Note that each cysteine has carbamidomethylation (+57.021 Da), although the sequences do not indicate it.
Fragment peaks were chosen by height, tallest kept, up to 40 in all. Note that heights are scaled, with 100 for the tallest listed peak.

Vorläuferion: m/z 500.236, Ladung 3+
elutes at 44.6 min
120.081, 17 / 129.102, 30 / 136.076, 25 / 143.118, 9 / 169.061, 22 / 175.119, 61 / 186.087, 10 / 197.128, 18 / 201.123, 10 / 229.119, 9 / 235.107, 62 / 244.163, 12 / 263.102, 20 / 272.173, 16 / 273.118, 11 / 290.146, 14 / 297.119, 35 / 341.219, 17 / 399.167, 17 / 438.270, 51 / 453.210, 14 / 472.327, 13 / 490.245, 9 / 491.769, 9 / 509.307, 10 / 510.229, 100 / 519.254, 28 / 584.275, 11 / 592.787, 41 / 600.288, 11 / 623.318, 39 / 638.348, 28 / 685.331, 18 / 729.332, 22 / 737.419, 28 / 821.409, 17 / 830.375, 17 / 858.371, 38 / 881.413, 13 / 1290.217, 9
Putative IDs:
#1 EGQFREELGYDR | 0.99
Chemical formula: C64H95N19O23 | Monoisotopic mass: 1497.6848 Da | Share of listed intensity explained: 56% | Backbone bonds with an ion: 9 of 11 | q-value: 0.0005 | Protein: Membrane protein MLC1 (Mlc1, Q8VHK5) | Protein's organism: Mus musculus
Annotated peaks:
175.119: y1
290.146: y2
453.210: y3
510.229: y4
623.318: y5
881.413: y7
519.254: y8^2
592.787: y9^2
685.331: y11^2
273.118: y2-NH3
584.275: y9-NH3^2
169.061: b2-H2O
297.119: b3-H2O
600.288: b5-H2O
729.332: b6-H2O
858.371: b7-H2O
186.087: internal-GQ
120.081: Imm-F
136.076: Imm-Y

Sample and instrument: Sampled organism(s): Mus musculus. Ribosome-enriched fractions briefly run into 1D SDS gel, reduced (DTT), alkylated (iodoacetamide), in-gel trypsin digested; nano-LC on 500 mm x 75 µm C18 column (Ultimate 3000) with Orbitrap Fusion, DDA and DIA acquisition. Experimental condition: strain: CD-1 IGS. enzyme=trypsin. The instrument in this experiment was Orbitrap Fusion.